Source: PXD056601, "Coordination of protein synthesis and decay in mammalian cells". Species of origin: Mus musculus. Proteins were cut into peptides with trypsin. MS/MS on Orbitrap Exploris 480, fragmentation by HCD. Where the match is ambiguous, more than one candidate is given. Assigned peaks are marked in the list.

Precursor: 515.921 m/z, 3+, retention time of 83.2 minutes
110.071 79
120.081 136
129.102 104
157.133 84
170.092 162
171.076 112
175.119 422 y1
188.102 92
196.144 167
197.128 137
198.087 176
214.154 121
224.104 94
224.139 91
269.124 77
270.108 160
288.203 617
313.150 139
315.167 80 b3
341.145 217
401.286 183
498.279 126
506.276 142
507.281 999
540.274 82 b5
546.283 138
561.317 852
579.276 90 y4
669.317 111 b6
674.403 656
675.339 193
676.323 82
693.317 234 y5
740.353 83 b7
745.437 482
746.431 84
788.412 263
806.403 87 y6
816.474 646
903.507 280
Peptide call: KADPQEAINC(cam)LMR
ID confidence: highly likely
Close rivals: -
Modifications: carbamidomethylation on C10
Chemical formula: C63H108N20O21S2
Protein: Alpha-soluble NSF attachment protein (Napa, Q9DB05)
Species: Mus musculus
Neutral mass: 1544.741 Da
Order not fixed by the main ion series: K1-D3, P4-Q5, C10-M12